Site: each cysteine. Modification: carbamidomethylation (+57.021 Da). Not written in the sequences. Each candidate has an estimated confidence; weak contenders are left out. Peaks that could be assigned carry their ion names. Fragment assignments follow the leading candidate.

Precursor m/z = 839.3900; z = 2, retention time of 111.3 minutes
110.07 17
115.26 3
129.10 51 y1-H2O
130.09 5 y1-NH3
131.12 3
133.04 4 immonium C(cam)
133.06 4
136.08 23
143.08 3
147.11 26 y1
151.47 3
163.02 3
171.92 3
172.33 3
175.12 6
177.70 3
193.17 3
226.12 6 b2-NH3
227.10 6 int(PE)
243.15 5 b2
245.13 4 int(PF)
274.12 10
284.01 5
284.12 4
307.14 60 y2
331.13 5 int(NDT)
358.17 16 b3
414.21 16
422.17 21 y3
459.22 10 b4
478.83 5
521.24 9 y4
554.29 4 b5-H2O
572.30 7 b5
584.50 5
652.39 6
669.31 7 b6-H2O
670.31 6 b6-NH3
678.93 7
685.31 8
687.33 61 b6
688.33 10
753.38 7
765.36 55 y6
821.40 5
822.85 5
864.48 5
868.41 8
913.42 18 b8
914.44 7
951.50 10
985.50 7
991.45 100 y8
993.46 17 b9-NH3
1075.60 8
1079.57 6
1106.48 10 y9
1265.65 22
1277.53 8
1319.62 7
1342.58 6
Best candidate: KNDTLDPEPFVDCK
Estimated probability: 90%
Elemental formula: C72H112N18O26S
Calculated mass: 1676.7716 Da
Cleavages seen: 10 of 13
Protein's organism: Homo sapiens
Order taken from the database: K1-N2, P7-E8, P9-F10

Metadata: This one is from Homo sapiens. Recorded for this sample: strain: HEK293T; material: cells; method: Q Exactive, data-dependent MS/MS. Enzyme: trypsin. Fragmentation was done with HCD.